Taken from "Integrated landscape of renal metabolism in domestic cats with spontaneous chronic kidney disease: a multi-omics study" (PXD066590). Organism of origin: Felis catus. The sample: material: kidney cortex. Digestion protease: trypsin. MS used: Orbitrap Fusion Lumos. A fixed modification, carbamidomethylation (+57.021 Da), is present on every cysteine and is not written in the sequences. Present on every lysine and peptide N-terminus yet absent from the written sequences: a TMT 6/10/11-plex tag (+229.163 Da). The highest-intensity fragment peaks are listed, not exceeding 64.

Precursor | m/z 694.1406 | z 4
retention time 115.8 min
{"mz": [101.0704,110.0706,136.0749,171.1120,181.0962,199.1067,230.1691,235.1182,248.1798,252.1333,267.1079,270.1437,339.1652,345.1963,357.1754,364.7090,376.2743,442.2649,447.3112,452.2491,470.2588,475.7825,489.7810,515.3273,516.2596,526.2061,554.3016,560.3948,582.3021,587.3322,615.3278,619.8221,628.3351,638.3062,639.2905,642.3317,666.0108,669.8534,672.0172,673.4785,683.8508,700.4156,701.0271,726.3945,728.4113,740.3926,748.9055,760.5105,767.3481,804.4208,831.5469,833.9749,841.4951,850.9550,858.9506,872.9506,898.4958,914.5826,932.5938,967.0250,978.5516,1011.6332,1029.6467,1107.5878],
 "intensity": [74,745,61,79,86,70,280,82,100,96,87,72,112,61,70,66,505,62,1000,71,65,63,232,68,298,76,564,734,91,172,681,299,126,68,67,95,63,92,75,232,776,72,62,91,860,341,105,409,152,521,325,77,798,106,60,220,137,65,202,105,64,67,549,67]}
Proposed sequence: DGNVLLHEMQIQHPTASLIAK (99%)
PTMs: only the fixed ones | Elemental formula: C117[13C]8H207N31[15N]2O35S | Error: -1.1 ppm | Backbone bonds with an ion: 19 of 20 | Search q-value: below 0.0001 | Neutral mass: 2772.533 Da
Fragment assignments: 447.3112 (y(2)) | 728.4113 (b(5)) | 841.4951 (b(6)) | 683.8508 (b(10)++) | 110.0706 (imm. H) | 560.3948 (y(3)) | 615.3278 (b(4)) | 554.3016 (b(8)++) | 1029.6467 (y(8)) | 804.4208 (b(12)++) | 376.2743 (y(1)) | 760.5105 (y(5)) | 740.3926 (b(11)++) | 831.5469 (y(6)) | 619.8221 (b(9)++) | 516.2596 (b(3)) | 230.1691 (intact tag) | 673.4785 (y(4)) | 489.7810 (b(7)++) | 872.9506 (b(13)++) | 932.5938 (y(7)) | 587.3322 (a(4)) | 898.4958 (y(14)++) | 967.0250 (y(15)++) | 252.1333 (int PTA-H2O) | 582.3021 (b(13)+++) | 267.1079 (int HE) | 181.0962 (int PT-H2O) | 235.1182 (int HP) | 171.1120 (int PT-CO) | 833.9749 (y(13)++) | 526.2061 (int HEMQ) | 672.0172 (b(16)+++) | 101.0704 (imm. Q) | 700.4156 (a(5)) | 270.1437 (int PTA) | 199.1067 (int PT) | 357.1754 (int PTAS) | 515.3273 (y(8)++) | 1107.5878 (b(8)) | 1011.6332 (y(8)-H2O) | 470.2588 (int PTASL) | 914.5826 (y(7)-H2O) | 978.5516 (b(7)) | 701.0271 (b(17)+++) | 345.1963 (b(1))